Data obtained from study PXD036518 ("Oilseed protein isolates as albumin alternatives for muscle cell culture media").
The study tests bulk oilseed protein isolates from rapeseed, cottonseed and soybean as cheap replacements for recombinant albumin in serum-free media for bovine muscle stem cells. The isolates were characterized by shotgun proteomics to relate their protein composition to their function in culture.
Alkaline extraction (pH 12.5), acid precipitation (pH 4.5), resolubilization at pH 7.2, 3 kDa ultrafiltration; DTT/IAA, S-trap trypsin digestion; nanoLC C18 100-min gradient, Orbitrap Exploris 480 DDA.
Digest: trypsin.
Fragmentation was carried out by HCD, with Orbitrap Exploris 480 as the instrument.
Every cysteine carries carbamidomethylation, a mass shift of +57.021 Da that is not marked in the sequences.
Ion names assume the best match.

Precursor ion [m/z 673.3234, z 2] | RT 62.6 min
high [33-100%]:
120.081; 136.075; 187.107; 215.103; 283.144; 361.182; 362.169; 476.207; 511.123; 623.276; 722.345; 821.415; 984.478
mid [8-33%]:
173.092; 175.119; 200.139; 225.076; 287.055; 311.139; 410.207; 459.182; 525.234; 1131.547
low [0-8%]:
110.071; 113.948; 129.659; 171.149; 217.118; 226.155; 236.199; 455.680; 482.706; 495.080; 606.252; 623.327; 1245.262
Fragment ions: {"Imm-F": 120.08, "Imm-Y": 136.08, "y1": 175.12, "a2": 187.11, "b2": 215.10, "internal FY-CO": 283.14, "internal FY": 311.14, "y3": 361.18, "b3": 362.17, "internal VFY": 410.21, "y4-NH3": 459.18, "y4": 476.21, "b4": 525.23, "y5-NH3": 606.25, "y5": 623.28, "y6": 722.35, "y7": 821.42, "y8": 984.48, "y9": 1131.55}
Candidates: {"DVFYVVFN(deam)GER": "confident"}
Modifications: deamidation on N8; Monoisotopic mass: 1344.6350 Da; Bonds covered: 8 of 10; Order taken from the database: D1-V2, G9-E10